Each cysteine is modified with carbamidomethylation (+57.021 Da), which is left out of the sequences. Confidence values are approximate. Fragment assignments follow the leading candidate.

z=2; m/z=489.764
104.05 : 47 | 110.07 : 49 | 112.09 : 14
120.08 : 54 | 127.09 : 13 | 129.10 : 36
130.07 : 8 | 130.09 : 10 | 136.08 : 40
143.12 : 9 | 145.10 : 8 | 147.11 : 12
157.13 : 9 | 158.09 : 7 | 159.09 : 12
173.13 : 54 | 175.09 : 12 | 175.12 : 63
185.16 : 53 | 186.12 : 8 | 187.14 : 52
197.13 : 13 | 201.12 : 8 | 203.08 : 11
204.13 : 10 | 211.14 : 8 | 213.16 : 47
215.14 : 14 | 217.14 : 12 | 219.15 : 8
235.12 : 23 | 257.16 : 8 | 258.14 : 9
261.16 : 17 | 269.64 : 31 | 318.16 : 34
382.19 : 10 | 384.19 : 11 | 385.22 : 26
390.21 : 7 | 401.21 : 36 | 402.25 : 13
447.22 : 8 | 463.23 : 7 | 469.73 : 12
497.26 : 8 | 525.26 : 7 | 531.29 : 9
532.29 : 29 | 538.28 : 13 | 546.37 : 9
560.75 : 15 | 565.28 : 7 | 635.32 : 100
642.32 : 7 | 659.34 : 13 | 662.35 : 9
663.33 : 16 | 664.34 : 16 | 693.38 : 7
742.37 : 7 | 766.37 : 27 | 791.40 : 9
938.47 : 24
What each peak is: 175.12 y1; 401.21 y3; 269.64 y4++; 635.32 y5; 318.16 y5++; 766.37 y6; 213.16 b2; 158.09 y1-NH3; 384.19 y3-NH3; 185.16 a2; 235.12 internal PH; 104.05 immonium M; 110.07 immonium H; 112.09 immonium R-NH3
Peptide candidates: {"VLMPHPER": "confident, 99%"}
Elemental formula: C43H71N13O11S | Theoretical neutral mass: 977.5117 Da | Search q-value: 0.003 | Protein: Phosphoribosylformylglycinamidine synthase (purL, Q1LM77) | Position in protein: 1305-1312 | Species: Cupriavidus metallidurans | Neutral mass: 977.513 Da | Termini: one end was not made by the enzyme | Order taken from the database: V1-L2, P6-E7

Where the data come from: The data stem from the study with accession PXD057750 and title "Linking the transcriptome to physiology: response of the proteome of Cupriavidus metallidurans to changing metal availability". Sample source (organism): Cupriavidus metallidurans CH34. The protease here was trypsin. Acquisition: HCD on Orbitrap Exploris 480.